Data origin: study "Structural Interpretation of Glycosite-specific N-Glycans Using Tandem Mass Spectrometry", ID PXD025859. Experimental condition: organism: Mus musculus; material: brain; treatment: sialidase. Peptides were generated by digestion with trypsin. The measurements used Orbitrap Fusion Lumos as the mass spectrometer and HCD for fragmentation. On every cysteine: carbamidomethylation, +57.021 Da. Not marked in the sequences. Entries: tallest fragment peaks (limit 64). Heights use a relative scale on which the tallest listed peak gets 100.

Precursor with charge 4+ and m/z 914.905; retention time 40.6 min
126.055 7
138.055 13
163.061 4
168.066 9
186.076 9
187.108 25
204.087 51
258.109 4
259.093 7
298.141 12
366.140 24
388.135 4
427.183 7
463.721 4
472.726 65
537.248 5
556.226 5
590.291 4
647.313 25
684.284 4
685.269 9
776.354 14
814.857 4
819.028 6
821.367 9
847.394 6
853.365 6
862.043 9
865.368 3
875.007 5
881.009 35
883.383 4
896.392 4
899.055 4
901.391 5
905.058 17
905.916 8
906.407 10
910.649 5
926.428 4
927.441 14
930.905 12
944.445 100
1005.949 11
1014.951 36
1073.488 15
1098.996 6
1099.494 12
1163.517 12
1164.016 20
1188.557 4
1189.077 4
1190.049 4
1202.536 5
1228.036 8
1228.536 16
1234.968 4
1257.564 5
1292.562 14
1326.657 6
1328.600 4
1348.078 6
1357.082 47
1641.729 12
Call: EQEAEKVDEEEGEKTEPAPAEEQ(deam)EPAEGTDQAR 90%
Molecular formula: C148H230N40O68
Monoisotopic mass: 3655.5769 Da
Intensity explained: 64%
Bond coverage: 12 of 32
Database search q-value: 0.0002
Taxon: Mus musculus
Order taken from the database: E1-Q2, E3-E16, P17-A18, P19-A20, T29-R33
Peaks accounted for: 258.109 is b2, 259.093 is int EE, 298.141 is int EPA, 388.135 is int EEE, 427.183 is int PAEE, 463.721 is y9-H2O++, 472.726 is y9++, 537.248 is y10++, 556.226 is int PAEEQ(deam), 590.291 is y5, 647.313 is y6, 685.269 is int PAEEQ(deam)E, 776.354 is y7, 814.857 is y15++, 819.028 is b22+++, 847.394 is y8, 862.043 is b23+++, 905.058 is b24+++, 910.649 is precursor-NH3++++, 926.428 is y9-H2O, 930.905 is b16++, 944.445 is y9, 1005.949 is b18-H2O++, 1014.951 is b18++, 1073.488 is y10, 1098.996 is b20++, 1099.494 is b20++ isotope, 1163.517 is b21++, 1164.016 is b21++ isotope, 1202.536 is y11, 1228.036 is b22++, 1228.536 is b22++ isotope, 1292.562 is b23++, 1348.078 is b24-H2O++, 1357.082 is b24++